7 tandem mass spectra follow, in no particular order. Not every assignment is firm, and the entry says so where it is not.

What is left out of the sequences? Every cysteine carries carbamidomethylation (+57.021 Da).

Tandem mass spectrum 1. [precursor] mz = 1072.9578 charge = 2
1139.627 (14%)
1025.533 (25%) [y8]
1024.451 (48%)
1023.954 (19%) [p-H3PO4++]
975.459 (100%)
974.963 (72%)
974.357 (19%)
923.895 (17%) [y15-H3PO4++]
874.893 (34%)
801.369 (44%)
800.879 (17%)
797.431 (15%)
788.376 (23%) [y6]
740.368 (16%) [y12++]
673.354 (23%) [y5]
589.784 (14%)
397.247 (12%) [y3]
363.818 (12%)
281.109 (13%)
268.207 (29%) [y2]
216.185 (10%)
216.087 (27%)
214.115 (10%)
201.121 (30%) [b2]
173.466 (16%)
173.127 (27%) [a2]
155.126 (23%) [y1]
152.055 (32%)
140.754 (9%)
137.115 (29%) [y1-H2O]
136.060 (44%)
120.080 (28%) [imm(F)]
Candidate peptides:
1. SLMS[Phospho]S[Phospho]PEDLTK[Label:13C(6)15N(2)]DFEELK[Label:13C(6)15N(2)] (0.95)
Intensity explained: 35%
Cleavages seen: 8 of 16
Taxon: Homo sapiens
Measured neutral mass: 2143.901 Da
Residues whose order the peaks leave open: S1-L2, M3-S5, P6-L9, T10-K11, F13-E14

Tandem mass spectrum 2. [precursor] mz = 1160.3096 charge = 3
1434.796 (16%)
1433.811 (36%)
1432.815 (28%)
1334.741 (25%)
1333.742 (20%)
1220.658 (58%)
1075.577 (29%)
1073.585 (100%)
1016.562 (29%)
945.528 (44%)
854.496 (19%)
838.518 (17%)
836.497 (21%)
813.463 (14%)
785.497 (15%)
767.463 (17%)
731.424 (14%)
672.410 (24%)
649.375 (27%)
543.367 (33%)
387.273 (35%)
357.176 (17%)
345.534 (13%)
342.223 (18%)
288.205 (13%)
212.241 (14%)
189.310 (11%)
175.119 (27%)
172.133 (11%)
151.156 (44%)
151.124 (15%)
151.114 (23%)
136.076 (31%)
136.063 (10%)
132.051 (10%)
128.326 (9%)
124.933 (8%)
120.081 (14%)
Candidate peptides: not identified
Measured neutral mass: 3477.907 Da

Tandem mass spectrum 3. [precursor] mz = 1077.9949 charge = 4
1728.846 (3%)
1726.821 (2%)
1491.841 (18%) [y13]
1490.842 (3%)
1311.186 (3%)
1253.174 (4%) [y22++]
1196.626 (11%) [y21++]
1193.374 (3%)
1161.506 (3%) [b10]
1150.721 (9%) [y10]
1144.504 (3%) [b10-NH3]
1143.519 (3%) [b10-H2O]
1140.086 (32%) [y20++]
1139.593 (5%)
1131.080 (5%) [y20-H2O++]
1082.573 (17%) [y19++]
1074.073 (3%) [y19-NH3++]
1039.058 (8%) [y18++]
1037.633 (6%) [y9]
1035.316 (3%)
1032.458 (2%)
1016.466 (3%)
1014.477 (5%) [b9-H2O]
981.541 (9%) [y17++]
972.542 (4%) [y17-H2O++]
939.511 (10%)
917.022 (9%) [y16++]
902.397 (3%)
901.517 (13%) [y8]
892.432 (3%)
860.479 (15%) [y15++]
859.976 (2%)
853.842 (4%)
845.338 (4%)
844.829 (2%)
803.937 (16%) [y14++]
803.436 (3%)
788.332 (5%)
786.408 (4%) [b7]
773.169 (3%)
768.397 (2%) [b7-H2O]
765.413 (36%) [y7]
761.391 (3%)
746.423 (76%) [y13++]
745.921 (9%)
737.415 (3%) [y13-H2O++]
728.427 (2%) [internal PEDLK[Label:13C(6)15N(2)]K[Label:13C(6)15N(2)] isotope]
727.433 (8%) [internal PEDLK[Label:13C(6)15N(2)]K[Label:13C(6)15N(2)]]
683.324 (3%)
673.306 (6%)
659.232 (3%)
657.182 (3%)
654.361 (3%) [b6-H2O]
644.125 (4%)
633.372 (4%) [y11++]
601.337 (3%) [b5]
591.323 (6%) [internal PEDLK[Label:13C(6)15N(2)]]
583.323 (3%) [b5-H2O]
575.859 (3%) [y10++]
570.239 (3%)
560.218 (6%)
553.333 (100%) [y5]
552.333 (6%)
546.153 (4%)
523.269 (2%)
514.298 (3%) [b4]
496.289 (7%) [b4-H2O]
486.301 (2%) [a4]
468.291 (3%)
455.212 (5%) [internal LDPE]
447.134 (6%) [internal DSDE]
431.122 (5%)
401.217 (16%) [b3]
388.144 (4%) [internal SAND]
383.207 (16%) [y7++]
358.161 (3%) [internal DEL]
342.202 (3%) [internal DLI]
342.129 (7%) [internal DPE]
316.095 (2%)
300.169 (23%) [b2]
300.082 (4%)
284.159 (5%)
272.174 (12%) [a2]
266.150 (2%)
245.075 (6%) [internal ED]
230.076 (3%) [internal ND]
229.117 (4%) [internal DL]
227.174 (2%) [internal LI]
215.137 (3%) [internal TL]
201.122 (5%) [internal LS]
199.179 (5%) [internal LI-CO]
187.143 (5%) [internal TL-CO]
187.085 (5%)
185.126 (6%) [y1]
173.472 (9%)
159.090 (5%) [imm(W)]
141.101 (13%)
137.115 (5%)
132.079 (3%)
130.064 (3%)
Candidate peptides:
1. LWTLSANDMEDDS[Phospho]MDLIDSDELLDPEDLK[Label:13C(6)15N(2)]K[Label:13C(6)15N(2)]PDPASLR[Label:13C(6)15N(4)] (0.85)
2. LWTLS[Phospho]ANDMEDDSMDLIDSDELLDPEDLK[Label:13C(6)15N(2)]K[Label:13C(6)15N(2)]PDPASLR[Label:13C(6)15N(4)] (0.10)
Intensity explained: 77%
Cleavages seen: 23 of 36
Taxon: Homo sapiens
Measured neutral mass: 4307.950 Da
Residues whose order the peaks leave open: L1-W2, A6-N7, D8-E10, D11-D15, P25-E26, P31-D32, P33-L36

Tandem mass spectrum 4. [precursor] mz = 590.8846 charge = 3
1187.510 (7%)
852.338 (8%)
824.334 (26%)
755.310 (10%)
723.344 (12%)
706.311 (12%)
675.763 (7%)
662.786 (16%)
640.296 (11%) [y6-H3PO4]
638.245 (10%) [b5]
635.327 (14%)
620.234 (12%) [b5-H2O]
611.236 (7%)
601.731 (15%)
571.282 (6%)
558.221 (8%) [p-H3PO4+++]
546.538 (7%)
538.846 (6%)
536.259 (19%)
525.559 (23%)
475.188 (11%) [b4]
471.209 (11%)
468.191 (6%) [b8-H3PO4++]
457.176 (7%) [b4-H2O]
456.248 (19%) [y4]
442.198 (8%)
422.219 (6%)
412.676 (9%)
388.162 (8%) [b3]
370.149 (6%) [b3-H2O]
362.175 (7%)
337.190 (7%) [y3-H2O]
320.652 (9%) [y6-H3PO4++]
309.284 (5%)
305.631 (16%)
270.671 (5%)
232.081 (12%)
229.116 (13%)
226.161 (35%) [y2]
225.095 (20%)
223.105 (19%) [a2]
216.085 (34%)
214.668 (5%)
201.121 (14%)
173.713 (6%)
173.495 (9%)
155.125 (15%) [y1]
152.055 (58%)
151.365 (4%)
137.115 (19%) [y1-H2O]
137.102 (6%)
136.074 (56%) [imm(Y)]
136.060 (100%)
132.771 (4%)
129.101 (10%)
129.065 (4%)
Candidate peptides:
1. YSHSYLS[Phospho]DS[Phospho]DTEAK[Label:13C(6)15N(2)] (0.95)
Intensity explained: 32%
Cleavages seen: 6 of 13
Taxon: Homo sapiens
Measured neutral mass: 1769.632 Da
Residues whose order the peaks leave open: Y1-H3, L6-D10, T11-E12

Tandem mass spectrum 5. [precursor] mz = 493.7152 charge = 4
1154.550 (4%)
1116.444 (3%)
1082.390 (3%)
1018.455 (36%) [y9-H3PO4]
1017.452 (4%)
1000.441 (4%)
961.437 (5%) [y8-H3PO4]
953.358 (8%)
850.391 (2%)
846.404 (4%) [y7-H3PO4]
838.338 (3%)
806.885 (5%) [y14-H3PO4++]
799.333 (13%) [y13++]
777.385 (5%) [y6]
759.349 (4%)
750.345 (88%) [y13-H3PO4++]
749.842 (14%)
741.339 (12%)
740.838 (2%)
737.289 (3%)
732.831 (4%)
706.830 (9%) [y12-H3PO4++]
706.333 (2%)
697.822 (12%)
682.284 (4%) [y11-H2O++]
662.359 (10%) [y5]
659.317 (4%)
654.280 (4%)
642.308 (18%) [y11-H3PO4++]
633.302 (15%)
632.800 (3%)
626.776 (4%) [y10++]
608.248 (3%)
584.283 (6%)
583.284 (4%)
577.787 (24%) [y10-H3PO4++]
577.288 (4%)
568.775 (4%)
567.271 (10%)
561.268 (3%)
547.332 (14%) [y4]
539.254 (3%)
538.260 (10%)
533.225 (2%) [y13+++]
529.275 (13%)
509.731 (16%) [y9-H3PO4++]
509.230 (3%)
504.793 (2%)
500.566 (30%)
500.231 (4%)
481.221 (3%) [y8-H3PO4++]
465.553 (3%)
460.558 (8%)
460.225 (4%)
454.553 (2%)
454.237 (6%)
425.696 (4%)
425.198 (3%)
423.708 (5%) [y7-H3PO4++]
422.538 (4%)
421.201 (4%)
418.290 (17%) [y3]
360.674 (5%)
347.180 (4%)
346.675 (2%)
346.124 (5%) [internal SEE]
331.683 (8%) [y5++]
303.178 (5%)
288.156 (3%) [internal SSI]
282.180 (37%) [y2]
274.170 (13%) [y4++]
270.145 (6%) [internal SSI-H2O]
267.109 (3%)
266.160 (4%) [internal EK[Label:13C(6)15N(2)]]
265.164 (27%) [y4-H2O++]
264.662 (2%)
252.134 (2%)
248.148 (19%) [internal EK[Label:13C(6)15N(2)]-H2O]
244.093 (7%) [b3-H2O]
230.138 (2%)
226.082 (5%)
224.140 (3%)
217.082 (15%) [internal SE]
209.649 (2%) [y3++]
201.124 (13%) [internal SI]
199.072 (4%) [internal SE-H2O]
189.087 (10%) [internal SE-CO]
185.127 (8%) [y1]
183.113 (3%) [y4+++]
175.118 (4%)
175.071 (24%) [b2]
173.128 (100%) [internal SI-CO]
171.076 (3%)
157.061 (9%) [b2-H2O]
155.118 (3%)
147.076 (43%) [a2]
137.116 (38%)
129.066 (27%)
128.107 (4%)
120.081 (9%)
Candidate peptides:
1. SSSISEEK[Label:13C(6)15N(2)]GDS[Phospho]DDEK[Label:13C(6)15N(2)]PR[Label:13C(6)15N(4)] (0.99)
Intensity explained: 64%
Cleavages seen: 9 of 16
Taxon: Homo sapiens
Measured neutral mass: 1970.832 Da
Residues whose order the peaks leave open: S3-I4, S5-E7, K8-S11

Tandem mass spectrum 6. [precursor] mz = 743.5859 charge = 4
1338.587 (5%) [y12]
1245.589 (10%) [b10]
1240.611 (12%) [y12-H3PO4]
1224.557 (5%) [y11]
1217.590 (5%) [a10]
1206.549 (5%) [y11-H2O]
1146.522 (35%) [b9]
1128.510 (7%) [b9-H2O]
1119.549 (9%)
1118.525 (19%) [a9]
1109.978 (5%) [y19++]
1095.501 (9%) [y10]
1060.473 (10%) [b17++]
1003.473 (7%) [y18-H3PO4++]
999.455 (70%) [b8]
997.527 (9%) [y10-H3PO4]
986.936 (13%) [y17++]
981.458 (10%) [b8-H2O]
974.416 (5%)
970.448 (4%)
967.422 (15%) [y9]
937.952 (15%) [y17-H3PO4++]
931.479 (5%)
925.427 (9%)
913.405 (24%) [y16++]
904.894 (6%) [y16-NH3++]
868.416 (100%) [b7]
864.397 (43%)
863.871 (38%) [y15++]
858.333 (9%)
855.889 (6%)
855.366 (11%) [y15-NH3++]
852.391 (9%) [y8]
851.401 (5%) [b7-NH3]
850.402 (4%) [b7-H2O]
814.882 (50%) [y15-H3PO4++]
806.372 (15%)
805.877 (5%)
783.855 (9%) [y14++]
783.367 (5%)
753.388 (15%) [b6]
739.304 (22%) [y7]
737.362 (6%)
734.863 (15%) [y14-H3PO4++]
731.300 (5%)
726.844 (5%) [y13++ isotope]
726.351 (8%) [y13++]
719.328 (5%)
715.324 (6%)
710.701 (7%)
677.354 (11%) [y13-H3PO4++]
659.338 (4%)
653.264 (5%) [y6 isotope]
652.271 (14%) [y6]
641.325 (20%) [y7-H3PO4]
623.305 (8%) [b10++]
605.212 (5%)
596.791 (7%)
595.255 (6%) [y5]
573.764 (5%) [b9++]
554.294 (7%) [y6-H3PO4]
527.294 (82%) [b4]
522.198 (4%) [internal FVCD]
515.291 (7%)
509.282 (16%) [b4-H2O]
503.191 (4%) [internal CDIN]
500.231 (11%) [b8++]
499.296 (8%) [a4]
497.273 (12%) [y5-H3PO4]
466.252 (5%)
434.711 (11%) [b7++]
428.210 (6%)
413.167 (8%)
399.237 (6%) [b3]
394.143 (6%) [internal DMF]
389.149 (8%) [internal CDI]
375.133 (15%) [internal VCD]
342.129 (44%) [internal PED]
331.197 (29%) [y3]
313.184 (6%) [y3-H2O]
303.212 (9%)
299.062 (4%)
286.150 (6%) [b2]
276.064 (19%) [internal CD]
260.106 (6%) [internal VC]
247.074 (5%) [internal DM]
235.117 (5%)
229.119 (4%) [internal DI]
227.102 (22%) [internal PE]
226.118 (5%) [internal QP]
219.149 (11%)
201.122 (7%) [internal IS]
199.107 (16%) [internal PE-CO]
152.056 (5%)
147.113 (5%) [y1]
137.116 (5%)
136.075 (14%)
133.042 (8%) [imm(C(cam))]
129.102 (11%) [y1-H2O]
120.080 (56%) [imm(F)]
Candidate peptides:
1. ERIQPEDMFVCDINEKDISGPS[Phospho]PSK (0.95)
Intensity explained: 82%
Cleavages seen: 20 of 24
Taxon: Homo sapiens
Measured neutral mass: 2970.314 Da
Residues whose order the peaks leave open: E1-R2, P5-E6, P21-S22, P23-S24

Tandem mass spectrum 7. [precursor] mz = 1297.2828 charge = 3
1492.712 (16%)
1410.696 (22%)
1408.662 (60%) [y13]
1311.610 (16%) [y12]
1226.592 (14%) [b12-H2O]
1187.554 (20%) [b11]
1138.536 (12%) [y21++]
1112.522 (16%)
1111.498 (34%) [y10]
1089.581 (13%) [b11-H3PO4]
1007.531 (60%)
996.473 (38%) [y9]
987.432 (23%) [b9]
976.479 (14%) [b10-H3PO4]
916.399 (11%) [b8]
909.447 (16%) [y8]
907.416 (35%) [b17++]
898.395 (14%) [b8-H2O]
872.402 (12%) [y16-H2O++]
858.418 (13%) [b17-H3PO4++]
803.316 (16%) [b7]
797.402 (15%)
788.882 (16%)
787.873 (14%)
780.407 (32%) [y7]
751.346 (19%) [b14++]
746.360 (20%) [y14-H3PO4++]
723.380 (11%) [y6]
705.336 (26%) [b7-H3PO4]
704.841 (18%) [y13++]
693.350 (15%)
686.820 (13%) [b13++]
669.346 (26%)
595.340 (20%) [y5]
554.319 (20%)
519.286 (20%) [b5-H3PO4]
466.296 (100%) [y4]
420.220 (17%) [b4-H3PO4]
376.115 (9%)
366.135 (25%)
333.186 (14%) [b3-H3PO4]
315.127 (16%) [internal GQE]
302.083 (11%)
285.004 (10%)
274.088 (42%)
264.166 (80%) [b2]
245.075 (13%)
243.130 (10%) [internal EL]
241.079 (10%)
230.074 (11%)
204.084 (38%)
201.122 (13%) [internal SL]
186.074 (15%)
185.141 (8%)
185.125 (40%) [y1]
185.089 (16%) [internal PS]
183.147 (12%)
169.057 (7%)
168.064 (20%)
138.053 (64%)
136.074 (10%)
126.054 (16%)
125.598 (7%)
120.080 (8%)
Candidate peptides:
1. R[Label:13C(6)15N(4)]PS[Phospho]SVGELASLGQELQAITTATT[Phospho]PSLDSEGQEPALR[Label:13C(6)15N(4)] (0.45)
2. R[Label:13C(6)15N(4)]PSS[Phospho]VGELASLGQELQAITTATT[Phospho]PSLDSEGQEPALR[Label:13C(6)15N(4)] (0.25)
3. R[Label:13C(6)15N(4)]PS[Phospho]SVGELASLGQELQAITT[Phospho]ATTPSLDSEGQEPALR[Label:13C(6)15N(4)] (0.10)
4. R[Label:13C(6)15N(4)]PS[Phospho]SVGELASLGQELQAITTAT[Phospho]TPSLDSEGQEPALR[Label:13C(6)15N(4)] (0.05)
Taxon: Homo sapiens
Measured neutral mass: 3888.827 Da

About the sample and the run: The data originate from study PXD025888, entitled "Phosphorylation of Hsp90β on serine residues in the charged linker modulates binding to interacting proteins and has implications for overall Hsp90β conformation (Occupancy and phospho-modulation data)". Sample organism: Homo sapiens. Instrument used: Orbitrap Fusion.